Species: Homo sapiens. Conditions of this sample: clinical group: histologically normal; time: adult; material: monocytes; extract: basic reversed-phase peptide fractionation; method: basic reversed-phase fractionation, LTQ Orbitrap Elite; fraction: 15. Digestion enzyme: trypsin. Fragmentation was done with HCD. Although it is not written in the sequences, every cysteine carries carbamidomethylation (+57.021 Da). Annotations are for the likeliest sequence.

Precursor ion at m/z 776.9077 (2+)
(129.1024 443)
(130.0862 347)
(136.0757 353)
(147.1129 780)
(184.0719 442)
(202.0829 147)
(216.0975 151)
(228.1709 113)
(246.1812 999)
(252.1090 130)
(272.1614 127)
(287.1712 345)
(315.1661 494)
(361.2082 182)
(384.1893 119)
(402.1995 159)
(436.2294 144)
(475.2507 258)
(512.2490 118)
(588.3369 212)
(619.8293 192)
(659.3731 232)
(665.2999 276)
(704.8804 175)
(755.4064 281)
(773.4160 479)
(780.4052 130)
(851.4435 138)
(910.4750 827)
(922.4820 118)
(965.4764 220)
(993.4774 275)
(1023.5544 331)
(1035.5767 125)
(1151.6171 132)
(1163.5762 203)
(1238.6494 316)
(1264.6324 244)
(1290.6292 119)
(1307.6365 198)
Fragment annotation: 147.11 (y1 +K), 246.18 (y2 +V), 361.21 (y3 +D), 475.25 (y4 +N), 588.34 (y5 +L), 659.37 (y6 +A), 773.42 (y7 +N), 910.48 (y8 +H), 1023.55 (y9 +L), 1151.62 (y10 +Q), 1238.65 (y11 +S), 619.83 (y11^2+), 704.88 (y13^2+ +GL), 202.08 (b2 +[Carbamyl]-TG), 315.17 (b3 +L), 402.20 (b4 +S), 780.41 (b7 +QLH), 965.48 (b9 +NA), 1307.64 (b12 +LND), 129.10 (y1-H2O), 130.09 (y1-NH3), 228.17 (y2-H2O), 755.41 (y7-H2O), 184.07 (b2-H2O), 384.19 (b4-H2O), 512.25 (b5-H2O), 287.17 (a3), 216.10 (int SQ), 252.11 (int HN), 436.23 (int LHNA)
Rank 1: [Carbamyl]-TGLSQLHNALNDVK
Chance of being right: 99%
Other possibilities: none close
Calculated monoisotopic mass: 1551.8005 Da
Error: +0.2 ppm
Intensity explained: 82%
Bond coverage: 13 of 13
Source protein: Exocyst complex component 3 (EXOC3, O60645)
Organism: Homo sapiens
Observed mass: 1551.801 Da
Order not fixed by the main ion series: none